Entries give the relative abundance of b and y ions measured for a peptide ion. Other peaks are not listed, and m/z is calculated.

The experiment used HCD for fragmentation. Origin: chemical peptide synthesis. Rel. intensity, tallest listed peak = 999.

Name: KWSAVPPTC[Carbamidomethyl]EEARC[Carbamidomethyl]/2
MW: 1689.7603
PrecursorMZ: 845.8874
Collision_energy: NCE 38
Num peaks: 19
179.048 100 y1
315.182 60 b2
335.150 20 y2
402.214 20 b3
406.187 160 y3
473.251 40 b4
511.705 20 y8²⁺
535.229 70 y4
560.232 60 y9²⁺
572.319 60 b5
664.272 30 y5
824.303 40 y6
925.350 60 y7
1022.403 140 y8
1119.456 999 y9
1218.524 60 y10
1289.561 50 y11
1376.593 150 y12
1562.673 30 y13

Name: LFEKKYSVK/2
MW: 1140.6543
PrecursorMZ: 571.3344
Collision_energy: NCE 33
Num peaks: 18
147.113 579 y1
246.181 110 y2
261.160 450 b2
333.213 190 y3
376.737 110 y6²⁺
390.202 90 b3
441.258 120 y7²⁺
496.277 470 y4
514.792 949 y8²⁺
518.297 20 b4
624.372 500 y5
646.392 60 b5
752.466 609 y6
809.456 100 b6
881.509 999 y7
896.488 80 b7
995.556 130 b8
1028.578 320 y8

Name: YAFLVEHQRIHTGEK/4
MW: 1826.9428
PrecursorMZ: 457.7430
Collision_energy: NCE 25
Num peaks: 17
147.113 30 y1
235.108 230 b2
369.200 30 y9³⁺
382.176 20 b3
412.214 20 y10³⁺
434.225 30 y4
445.237 140 y11³⁺
482.932 260 y12³⁺
484.767 40 y8²⁺
531.955 999 y13³⁺
553.297 110 y9²⁺
555.634 509 y14³⁺
571.283 20 y5
617.818 240 y10²⁺
667.352 639 y11²⁺
723.894 440 y12²⁺
797.428 30 y13²⁺

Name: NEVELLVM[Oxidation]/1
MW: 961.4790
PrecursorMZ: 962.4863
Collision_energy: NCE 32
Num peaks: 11
166.053 380 y1
244.093 749 b2
265.122 440 y2
343.161 699 b3
378.206 150 y3
472.204 999 b4
491.290 80 y4
585.288 639 b5
620.332 10 y5
698.372 210 b6
797.440 30 b7

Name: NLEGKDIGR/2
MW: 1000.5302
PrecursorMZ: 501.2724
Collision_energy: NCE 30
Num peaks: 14
175.119 104 y1
228.134 437 b2
232.140 83 y2
323.188 83 y6²⁺
345.224 541 y3
357.177 166 b3
387.709 208 y7²⁺
444.251 354 y8²⁺
460.251 270 y4
588.346 104 y5
645.368 833 y6
657.320 125 b6
774.410 999 y7
887.495 42 y8